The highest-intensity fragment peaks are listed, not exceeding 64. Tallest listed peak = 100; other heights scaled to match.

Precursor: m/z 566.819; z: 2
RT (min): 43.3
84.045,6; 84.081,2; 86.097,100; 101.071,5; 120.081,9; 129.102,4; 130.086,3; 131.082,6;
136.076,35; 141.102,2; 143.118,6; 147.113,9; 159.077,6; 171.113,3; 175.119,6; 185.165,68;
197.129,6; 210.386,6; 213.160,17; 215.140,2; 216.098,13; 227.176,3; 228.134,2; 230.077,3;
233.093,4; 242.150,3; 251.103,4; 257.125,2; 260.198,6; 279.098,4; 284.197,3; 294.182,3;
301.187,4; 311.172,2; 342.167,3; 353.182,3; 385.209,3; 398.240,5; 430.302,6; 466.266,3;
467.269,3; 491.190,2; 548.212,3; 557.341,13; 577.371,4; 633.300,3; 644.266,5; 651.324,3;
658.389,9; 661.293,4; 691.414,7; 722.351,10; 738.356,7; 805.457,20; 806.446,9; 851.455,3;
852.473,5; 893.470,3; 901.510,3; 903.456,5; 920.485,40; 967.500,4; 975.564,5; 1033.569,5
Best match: VINDNFGIIK, very strong, 99%
Mods: none | Formula: C52H85N13O15 | Share of listed intensity explained: 57% | Bond coverage: 8 of 9 | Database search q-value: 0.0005 | Source protein: Glyceraldehyde-3-phosphate dehydrogenase 2 (gap2, P80505)
Identified fragments:
147.113 y1
260.198 y2
430.302 y4
577.371 y5
691.414 y6
806.446 y7
920.485 y8
1033.569 y9
213.160 b2
129.102 y1-18
130.086 y1-17
903.456 y8-17
185.165 a2
143.118 int. GI-28
171.113 int. GI
227.176 int. II
228.134 int. IN
230.077 int. ND
284.197 int. GII
491.190 int. NDNF
84.081 imm. K-17
86.097 imm. L/I
120.081 imm. F

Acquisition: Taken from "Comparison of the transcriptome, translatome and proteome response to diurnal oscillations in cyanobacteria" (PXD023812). The specimen is from Synechocystis sp. PCC 6803 substr. GT-I. Conditions of this sample: strain: PCC 6803 substrain GT-I; material: cells; medium: BG-11; setting: turbidostat photobioreactor, artificial day-night light regime, 7% CO2. Digestion was done with trypsin. Instrument used: Q Exactive HF. Fragmentation used: HCD.